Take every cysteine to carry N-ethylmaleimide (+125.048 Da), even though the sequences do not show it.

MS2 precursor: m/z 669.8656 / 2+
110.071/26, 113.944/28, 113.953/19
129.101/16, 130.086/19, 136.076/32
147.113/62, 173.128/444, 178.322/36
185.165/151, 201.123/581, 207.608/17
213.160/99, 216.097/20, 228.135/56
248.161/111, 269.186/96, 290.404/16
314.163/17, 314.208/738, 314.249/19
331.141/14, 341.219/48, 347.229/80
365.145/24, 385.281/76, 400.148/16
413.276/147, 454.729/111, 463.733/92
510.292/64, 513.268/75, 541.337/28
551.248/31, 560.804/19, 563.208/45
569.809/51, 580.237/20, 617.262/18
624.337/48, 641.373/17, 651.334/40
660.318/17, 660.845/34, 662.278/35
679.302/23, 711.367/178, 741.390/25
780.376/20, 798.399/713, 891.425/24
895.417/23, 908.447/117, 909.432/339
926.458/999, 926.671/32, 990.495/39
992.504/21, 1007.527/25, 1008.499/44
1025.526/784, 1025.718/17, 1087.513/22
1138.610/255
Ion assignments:
  129.101 y1-H2O
  130.086 y1-NH3
  136.076 immonium Y
  147.113 y1
  173.128 a2
  185.165 internal LV-CO
  201.123 b2
  213.160 internal LV
  216.097 internal QS
  228.135 internal VQ
  248.161 y2
  314.208 b3
  341.219 internal LVQ
  347.229 y3
  365.145 internal SNY
  385.281 a4
  413.276 b4
  454.729 y8-H2O²⁺
  463.733 y8²⁺
  510.292 y4
  513.268 y9²⁺
  541.337 b5
  560.804 y10-H2O²⁺
  569.809 y10²⁺
  624.337 y5
  711.367 y6
  798.399 y7
  908.447 y8-H2O
  909.432 y8-NH3
  926.458 y8
  992.504 b9
  1008.499 y9-NH3
  1025.526 y9
  1138.610 y10
Putative peptide: SLLVQSSNYVTK, probability 0.99
Modified residues: none
Explained intensity: 89%
Bond coverage: 10 of 11
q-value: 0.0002

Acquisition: Species in the dataset: Yarrowia lipolytica and Rhodotorula toruloides. Conditions of this sample: strain: IFO0880; material: cells; method: label-free data-dependent acquisition, Orbitrap Fusion Lumos. Proteolytic enzyme: trypsin. Fragmentation was done with HCD.